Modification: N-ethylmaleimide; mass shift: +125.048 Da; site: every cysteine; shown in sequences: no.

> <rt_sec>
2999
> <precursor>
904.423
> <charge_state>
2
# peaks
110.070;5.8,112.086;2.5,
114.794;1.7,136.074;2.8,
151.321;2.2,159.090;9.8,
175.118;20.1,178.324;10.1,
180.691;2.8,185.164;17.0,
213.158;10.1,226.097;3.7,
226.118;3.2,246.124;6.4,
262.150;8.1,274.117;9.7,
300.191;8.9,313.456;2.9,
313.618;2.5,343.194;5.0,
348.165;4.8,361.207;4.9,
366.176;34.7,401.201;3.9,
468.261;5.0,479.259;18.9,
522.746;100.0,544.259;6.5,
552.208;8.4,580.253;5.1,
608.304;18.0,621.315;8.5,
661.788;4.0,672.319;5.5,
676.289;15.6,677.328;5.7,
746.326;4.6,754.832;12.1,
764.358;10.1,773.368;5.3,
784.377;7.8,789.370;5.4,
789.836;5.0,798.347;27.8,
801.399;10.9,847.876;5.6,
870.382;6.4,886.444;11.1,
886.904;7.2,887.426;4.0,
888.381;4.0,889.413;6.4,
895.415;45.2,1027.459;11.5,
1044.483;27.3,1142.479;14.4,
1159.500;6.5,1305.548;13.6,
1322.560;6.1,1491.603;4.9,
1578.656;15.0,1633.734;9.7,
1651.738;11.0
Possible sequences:
#1 LVSWYDNEYGYSRR | 99%
Mods: none; Chemical formula: C82H114N22O25; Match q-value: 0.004; Species: Rhodotorula toruloides; Measured neutral mass: 1806.831 Da; Residues whose order the peaks leave open: N7-E8, Y9-R13
Marked peaks: y1 (175.118) | y6 (801.399) | y8 (1044.483) | y8^2 (522.746) | y9 (1159.500) | y9^2 (580.253) | y10 (1322.560) | y10^2 (661.788) | y11^2 (754.832) | y12^2 (798.347) | y13^2 (847.876) | b2 (213.158) | b3 (300.191) | b6 (764.358) | b13 (1633.734) | y5-17 (621.315) | y6-17 (784.377) | y8-17 (1027.459) | y9-17 (1142.479) | y10-17 (1305.548) | y11-17 (1491.603) | y11-17^2 (746.326) | y12-17 (1578.656) | y12-17^2 (789.836) | b4-18 (468.261) | a2 (185.164) | p-18^2 (895.415) | int(SW-28) (246.124) | int(SW) (274.117) | int(SWYD) (552.208) | immonium R-17 (112.086) | immonium Y (136.074) | immonium W (159.090)

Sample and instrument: Species listed for the study: Yarrowia lipolytica and Rhodotorula toruloides. Recorded for this sample: strain: IFO0880; material: cells; method: label-free data-dependent acquisition, Orbitrap Fusion Lumos. Proteolysis was carried out with trypsin. Fragment ions were generated by HCD.